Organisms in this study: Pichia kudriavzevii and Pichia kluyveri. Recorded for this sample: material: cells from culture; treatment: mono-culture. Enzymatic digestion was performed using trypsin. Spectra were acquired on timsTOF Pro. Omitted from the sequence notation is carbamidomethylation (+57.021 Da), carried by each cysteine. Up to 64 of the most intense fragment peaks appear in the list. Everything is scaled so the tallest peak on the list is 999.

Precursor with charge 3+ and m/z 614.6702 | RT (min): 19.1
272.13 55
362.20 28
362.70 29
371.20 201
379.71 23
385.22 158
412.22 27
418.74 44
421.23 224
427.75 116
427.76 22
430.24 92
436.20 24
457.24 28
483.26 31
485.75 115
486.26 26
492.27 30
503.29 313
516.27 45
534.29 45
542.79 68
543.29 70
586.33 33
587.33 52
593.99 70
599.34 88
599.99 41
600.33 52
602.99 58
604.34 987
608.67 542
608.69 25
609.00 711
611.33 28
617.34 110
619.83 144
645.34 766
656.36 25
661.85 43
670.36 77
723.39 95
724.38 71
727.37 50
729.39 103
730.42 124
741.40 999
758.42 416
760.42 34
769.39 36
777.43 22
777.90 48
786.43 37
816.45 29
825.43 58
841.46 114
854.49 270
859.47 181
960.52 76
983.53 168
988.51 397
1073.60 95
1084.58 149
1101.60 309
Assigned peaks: 503.29 (y4); 604.34 (y5); 741.40 (y6); 371.20 (y6^2+); 854.49 (y7); 427.75 (y7^2+); 983.53 (y8); 492.27 (y8^2+); 1084.58 (y9); 542.79 (y9^2+); 599.34 (y10^2+); 729.39 (y12^2+); 272.13 (b2); 385.22 (b3); 645.34 (b5); 758.42 (b6); 379.71 (b6^2+); 859.47 (b7); 430.24 (b7^2+); 988.51 (b8); 1101.60 (b9); 619.83 (b10^2+); 670.36 (b11^2+); 727.37 (b12^2+); 777.90 (b13^2+); 586.33 (y5-H2O); 723.39 (y6-H2O); 724.38 (y6-NH3); 362.20 (y6-H2O^2+); 418.74 (y7-H2O^2+); 841.46 (b7-H2O); 421.23 (b7-H2O^2+); 485.75 (b8-H2O^2+); 611.33 (b10-NH3^2+); 769.39 (b13-NH3^2+); 825.43 (b14-H2O^2+); 617.34 (a5); 730.42 (a6); 960.52 (a8); 1073.60 (a9); 608.67 (parent-H2O^3+); 609.00 (parent-NH3^3+); 543.29 (y9^2+ 13C)
Top candidate: RDIPYLTELHTNTIR (0.99)
Mods: none
Molecular formula: C81H132N24O25
Theoretical neutral mass: 1840.9795 Da
Mass error: +5.0 ppm
Backbone bonds with an ion: 11 of 14
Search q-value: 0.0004
Measured neutral mass: 1840.989 Da